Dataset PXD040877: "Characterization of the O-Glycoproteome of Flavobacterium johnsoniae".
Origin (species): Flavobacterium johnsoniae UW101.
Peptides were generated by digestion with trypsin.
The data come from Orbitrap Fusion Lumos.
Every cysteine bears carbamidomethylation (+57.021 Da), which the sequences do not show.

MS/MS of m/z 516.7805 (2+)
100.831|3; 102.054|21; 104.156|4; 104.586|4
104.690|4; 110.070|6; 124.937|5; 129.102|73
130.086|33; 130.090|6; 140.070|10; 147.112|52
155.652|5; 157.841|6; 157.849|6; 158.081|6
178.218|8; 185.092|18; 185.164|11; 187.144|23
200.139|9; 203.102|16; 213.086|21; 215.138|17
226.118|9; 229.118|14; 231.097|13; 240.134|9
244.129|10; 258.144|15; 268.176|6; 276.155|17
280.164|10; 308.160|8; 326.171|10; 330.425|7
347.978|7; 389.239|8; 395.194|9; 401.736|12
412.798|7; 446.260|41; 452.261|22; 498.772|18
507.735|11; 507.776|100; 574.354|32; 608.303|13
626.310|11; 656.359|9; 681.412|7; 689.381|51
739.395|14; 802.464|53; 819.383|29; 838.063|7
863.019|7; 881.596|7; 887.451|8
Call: ETLDKGLEK
Certainty: almost certain
Modifications: none; Formula: C44H77N11O17; Calculated mass: 1031.5499 Da; Error: -3.3 ppm; Source protein: Signal recognition particle receptor FtsY (ftsY, A5F9Y8); Location: 14-22; Species: Flavobacterium johnsoniae; Neutral mass: 1031.546 Da
What each peak is: 507.776 precursor-H2O++, 129.102 y1-H2O, 802.464 y7, 147.112 y1, 689.381 y6, 446.260 y4, 130.086 y1-NH3, 574.354 y5, 187.144 int TL-CO, 452.261 y8++, 102.054 a1, 213.086 b2-H2O, 276.155 y2, 215.138 int TL, 203.102 a2, 258.144 y2-H2O, 739.395 b7-H2O, 229.118 int LD, 231.097 b2, 401.736 y7++, 626.310 b6-H2O, 244.129 int DK, 326.171 b3-H2O, 389.239 y3